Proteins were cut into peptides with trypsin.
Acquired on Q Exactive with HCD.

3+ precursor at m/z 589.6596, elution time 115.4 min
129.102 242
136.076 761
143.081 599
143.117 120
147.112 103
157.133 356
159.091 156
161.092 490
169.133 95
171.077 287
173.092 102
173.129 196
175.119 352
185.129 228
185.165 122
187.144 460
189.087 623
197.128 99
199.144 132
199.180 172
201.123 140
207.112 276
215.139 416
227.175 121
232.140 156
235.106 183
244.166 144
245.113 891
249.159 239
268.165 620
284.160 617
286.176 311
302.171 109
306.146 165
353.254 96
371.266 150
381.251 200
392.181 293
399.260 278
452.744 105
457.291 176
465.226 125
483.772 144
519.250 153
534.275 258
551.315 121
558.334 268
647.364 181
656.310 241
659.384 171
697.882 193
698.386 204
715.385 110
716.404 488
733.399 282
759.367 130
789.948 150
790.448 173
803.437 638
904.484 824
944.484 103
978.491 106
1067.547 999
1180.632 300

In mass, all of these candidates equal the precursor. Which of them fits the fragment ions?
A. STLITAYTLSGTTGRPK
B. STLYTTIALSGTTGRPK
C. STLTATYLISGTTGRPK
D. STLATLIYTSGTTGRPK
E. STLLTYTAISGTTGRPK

D
Matched b and y ion counts: 12 for A, 12 for B, 12 for C, 18 for D and 11 for E.

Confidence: confident
Assignments: 147.112 = y1 | 244.166 = y2 | 457.291 = y4 | 558.334 = y5 | 659.384 = y6 | 716.404 = y7 | 803.437 = y8 | 904.484 = y9 | 452.744 = y9^2+ | 1067.547 = y10 | 534.275 = y10^2+ | 1180.632 = y11 | 647.364 = y12^2+ | 697.882 = y13^2+ | 733.399 = y14^2+ | 789.948 = y15^2+ | 189.087 = b2 | 302.171 = b3 | 129.102 = y1-H2O | 171.077 = b2-H2O | 284.160 = b3-H2O | 161.092 = a2 | 157.133 = internal-LA-CO | 173.092 = internal-AT | 185.129 = internal-LA | 187.144 = internal-TL-CO | 197.128 = internal-TL-H2O | 199.180 = internal-LI-CO | 215.139 = internal-TL | 227.175 = internal-LI | 268.165 = internal-TLA-H2O | 286.176 = internal-TLA | 399.260 = internal-LATL | 136.076 = imm(Y) | 698.386 = y13^2+ M+1 | 790.448 = y15^2+ M+1